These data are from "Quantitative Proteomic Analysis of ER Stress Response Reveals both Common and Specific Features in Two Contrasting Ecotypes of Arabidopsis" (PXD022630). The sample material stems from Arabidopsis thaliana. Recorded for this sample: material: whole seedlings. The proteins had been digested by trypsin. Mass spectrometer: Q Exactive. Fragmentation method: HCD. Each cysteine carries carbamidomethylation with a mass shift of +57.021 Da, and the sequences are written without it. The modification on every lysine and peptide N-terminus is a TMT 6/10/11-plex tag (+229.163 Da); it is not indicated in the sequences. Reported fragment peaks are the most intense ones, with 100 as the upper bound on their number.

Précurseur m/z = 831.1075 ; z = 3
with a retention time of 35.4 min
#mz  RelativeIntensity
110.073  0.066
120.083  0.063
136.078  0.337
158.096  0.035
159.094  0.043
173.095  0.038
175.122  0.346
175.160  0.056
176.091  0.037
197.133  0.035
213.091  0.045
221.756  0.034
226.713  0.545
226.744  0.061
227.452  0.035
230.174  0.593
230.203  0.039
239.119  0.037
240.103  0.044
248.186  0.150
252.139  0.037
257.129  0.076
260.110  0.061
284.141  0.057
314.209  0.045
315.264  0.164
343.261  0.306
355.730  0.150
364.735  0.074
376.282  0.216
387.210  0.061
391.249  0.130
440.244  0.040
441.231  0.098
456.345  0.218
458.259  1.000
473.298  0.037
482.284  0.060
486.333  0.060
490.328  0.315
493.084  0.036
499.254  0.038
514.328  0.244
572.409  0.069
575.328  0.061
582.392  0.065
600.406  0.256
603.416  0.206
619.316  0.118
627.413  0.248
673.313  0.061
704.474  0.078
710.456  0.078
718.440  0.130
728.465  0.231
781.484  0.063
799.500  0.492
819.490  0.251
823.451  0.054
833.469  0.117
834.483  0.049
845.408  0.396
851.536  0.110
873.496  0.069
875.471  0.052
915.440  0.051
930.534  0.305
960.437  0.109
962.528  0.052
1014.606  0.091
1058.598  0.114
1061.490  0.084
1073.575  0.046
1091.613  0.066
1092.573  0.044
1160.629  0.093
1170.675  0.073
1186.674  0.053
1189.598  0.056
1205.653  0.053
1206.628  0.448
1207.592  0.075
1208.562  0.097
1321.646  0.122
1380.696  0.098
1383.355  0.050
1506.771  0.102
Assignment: GNLITAMQQVDEEDDINK
Reliability: 0.99
Next best: none
Monoisotopic mass: 2490.2678 Da
Error: +13.2 ppm
Share of listed intensity explained: 31%
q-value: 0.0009
Precursor neutral mass: 2490.301 Da
Marked peaks: {"cleaved tag": 230.17, "y1": 376.28, "y2-17": 473.30, "a3": 486.33, "y2": 490.33, "b3": 514.33, "y3": 603.42, "b4": 627.41, "b5-18": 710.46, "y4": 718.44, "b5": 728.47, "b6-18": 781.48, "b6": 799.50, "y5": 833.47, "y5 M+1": 834.48, "b7": 930.53, "y6": 962.53, "b8": 1058.60, "b9": 1186.67}
Probable co-eluting peptide: LIGSPPGYVGYTEGGQLTEAVR (3+, m/z 831.79): y1 175.12, b2 456.35, y5 575.33, b4 600.41, b7 851.54, y8 873.50, b8 1014.61, y13 1380.70